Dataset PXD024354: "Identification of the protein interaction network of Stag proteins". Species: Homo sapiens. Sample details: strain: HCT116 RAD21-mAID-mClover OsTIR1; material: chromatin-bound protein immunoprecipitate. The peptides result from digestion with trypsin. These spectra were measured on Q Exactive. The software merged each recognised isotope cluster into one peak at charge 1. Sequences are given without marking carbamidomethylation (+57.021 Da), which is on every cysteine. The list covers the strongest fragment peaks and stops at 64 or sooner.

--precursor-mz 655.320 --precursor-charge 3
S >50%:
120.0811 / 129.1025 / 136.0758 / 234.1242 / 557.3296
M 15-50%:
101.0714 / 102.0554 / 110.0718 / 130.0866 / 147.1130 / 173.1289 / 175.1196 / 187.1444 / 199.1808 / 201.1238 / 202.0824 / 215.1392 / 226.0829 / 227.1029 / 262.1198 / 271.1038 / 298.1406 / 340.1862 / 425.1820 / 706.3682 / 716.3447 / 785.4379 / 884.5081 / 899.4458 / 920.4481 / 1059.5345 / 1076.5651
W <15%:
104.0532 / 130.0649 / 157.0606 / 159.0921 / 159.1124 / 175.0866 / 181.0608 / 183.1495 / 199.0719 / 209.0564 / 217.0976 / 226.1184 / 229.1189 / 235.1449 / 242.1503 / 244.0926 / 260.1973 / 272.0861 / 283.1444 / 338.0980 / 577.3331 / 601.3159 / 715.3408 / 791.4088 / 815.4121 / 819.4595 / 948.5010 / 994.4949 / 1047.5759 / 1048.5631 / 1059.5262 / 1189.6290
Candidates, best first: {"ENESDSLIQELETSNKK": "very strong, 99%"}
Modified residues: none | Calculated monoisotopic mass: 1962.9382 Da | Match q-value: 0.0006 | Protein match: Kinesin-like protein KIF20B (KIF20B, Q96Q89) | Protein's organism: Homo sapiens | Order not shown by the fragments: E1-N2, E3-L7, T13-K16
Marked peaks: 147.1130 y1, 577.3331 y5, 706.3682 y6, 819.4595 y7, 948.5010 y8, 1076.5651 y9, 1189.6290 y10, 244.0926 b2, 129.1025 y1-H2O, 130.0866 y1-NH3, 1059.5345 y9-NH3, 226.0829 b2-H2O, 102.0554 a1, 101.0714 imm. Q